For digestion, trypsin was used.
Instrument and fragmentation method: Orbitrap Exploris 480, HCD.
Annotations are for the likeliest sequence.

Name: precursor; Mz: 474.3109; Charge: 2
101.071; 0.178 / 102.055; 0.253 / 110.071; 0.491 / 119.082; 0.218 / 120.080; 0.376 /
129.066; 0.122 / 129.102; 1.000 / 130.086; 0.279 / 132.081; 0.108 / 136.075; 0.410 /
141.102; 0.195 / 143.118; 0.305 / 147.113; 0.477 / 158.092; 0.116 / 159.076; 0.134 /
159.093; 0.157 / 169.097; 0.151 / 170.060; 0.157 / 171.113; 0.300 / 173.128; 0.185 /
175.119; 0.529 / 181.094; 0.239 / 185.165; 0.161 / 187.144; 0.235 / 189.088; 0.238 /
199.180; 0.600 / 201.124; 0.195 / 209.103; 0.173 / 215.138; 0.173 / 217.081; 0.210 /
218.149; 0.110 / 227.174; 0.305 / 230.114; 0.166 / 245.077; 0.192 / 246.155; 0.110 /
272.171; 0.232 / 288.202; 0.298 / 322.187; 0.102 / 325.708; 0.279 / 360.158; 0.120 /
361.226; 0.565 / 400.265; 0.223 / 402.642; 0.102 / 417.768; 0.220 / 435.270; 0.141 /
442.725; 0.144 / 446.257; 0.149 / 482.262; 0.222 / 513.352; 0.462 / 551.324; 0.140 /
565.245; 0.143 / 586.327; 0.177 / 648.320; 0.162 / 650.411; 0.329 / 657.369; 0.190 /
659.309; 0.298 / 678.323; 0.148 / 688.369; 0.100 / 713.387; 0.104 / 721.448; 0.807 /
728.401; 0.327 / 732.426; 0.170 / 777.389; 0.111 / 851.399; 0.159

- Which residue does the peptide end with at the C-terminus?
  That is arginine (R).

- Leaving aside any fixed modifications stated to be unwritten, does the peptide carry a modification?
  No, nothing to report.

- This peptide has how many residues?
  It contains 8 residues.

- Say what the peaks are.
  175.119  y1 +R
272.171  y2 +P
400.265  y3 +K
513.352  y4 +L
650.411  y5 +H
325.708  y5(2+)
721.448  y6 +A
361.226  y6(2+)
417.768  y7(2+) +I
227.174  b2 +LI
435.270  b4 +AH
158.092  y1-17
199.180  a2
322.187  int IAH
110.071  Imm-H

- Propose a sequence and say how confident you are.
  LIAHLKPR
Match confidence: 0.99

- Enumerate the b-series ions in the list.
  b2 and b4.

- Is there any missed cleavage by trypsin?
  None.